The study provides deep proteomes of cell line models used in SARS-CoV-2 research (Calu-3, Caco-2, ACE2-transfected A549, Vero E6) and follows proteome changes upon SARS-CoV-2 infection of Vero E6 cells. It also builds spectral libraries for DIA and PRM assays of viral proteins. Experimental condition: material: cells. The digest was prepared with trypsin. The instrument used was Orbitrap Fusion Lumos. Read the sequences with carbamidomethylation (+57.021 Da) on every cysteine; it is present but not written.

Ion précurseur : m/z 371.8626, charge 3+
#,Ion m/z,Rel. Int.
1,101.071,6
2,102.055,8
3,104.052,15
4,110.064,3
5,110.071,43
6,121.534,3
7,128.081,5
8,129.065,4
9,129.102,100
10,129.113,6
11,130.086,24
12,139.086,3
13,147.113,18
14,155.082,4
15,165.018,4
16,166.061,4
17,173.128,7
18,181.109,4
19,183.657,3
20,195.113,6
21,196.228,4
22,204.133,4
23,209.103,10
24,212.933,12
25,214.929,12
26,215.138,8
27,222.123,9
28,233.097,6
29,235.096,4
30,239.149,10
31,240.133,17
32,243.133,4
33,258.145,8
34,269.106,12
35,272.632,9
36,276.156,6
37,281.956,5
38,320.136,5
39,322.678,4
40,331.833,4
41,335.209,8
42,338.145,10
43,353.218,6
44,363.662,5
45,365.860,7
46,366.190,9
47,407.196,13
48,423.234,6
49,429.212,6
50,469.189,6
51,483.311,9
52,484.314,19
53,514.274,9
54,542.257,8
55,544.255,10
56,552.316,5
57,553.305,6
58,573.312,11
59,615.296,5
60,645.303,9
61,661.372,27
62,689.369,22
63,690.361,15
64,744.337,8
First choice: QKLEAHMEK [secure]
Monoisotopic mass: 1112.5648 Da
Precursor error: +1.0 ppm
Explained intensity: 67%
Backbone bonds with an ion: 7 of 8
Precursor neutral mass: 1112.566 Da
Annotation: 101.071 a_1 | 102.055 imm E | 104.052 imm M | 110.071 imm H | 129.102 y_1-H2O | 130.086 y_1-NH3 | 147.113 y_1 | 181.109 AH-CO internal | 209.103 AH internal | 215.138 LE-CO internal | 239.149 b_2-H2O | 240.133 b_2-NH3 | 243.133 LE internal | 258.145 y_2-H2O | 269.106 HM internal | 272.632 y_4²⁺ | 276.156 y_2 | 320.136 EAH-H2O internal | 338.145 EAH internal | 353.218 b_3-NH3 | 363.662 y_6-H2O²⁺ | 365.860 parent-H2O³⁺ | 366.190 parent-NH3³⁺ | 407.196 y_3 | 429.212 y_7²⁺ | 469.189 EAHM internal | 544.255 y_4 | 552.316 b_5-H2O | 553.305 b_5-NH3 | 615.296 y_5 | 689.369 b_6-H2O | 690.361 b_6-NH3 | 744.337 y_6